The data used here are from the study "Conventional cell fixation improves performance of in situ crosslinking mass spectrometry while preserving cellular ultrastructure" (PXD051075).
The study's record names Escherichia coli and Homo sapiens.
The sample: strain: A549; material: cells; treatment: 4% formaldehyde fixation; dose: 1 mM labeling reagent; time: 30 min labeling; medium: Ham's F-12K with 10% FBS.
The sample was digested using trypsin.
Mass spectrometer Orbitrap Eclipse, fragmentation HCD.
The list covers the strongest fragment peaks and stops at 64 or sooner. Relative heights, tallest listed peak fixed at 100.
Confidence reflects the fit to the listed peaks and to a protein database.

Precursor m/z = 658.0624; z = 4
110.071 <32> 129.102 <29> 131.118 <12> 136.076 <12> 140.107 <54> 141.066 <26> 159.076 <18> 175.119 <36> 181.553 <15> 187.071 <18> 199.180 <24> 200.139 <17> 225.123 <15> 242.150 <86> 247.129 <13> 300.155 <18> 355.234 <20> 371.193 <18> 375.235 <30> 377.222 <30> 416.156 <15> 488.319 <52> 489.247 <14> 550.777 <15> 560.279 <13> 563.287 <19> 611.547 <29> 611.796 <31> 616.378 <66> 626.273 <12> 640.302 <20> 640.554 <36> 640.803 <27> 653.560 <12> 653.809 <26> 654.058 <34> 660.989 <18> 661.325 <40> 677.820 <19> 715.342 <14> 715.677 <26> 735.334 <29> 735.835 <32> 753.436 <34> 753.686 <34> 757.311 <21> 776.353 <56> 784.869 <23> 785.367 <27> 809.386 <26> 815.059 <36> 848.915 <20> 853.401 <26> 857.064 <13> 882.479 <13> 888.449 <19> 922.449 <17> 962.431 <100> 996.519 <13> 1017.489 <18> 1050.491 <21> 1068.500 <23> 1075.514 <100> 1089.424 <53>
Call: ADK(+56.03)DYHFKVDNDENEHQLSLR (0.90)
Modifications: propionylation on K3
Formula: C113H169N33O40
Calculated monoisotopic mass: 2628.2205 Da
Bonds covered: 18 of 20
Protein match: Nucleophosmin (NPM1, P06748)
Residues: 25-45
Organism: Homo sapiens
Precursor neutral mass: 2628.220 Da
Peak annotations: 175.12 y1 | 375.24 y3 | 488.32 y4 | 616.38 y5 | 753.44 y6 | 377.22 y6++ | 882.48 y7 | 996.52 y8 | 563.29 y9++ | 677.82 y11++ | 735.33 y12++ | 784.87 y13++ | 848.92 y14++ | 922.45 y15++ | 660.99 y16+++ | 715.34 y17+++ | 753.69 y18+++ | 815.06 y19+++ | 611.55 y19++++ | 853.40 y20+++ | 640.30 y20++++ | 187.07 b2 | 371.19 b3 | 626.27 b15+++ | 611.80 y10-H2O++ | 776.35 y13-NH3++ | 159.08 a2 | 653.56 precursor-H2O++++ | 653.81 precursor-NH3++++ | 242.15 internal QL | 300.16 internal DK(+56.03) | 416.16 internal DYH | 110.07 Imm-H | 136.08 Imm-Y | 640.55 y20++++ isotope | 640.80 y20++++ 2nd isotope | 654.06 precursor-NH3++++ isotope | 661.33 y16+++ isotope | 715.68 y17+++ isotope | 735.84 y12++ isotope | 785.37 y13++ isotope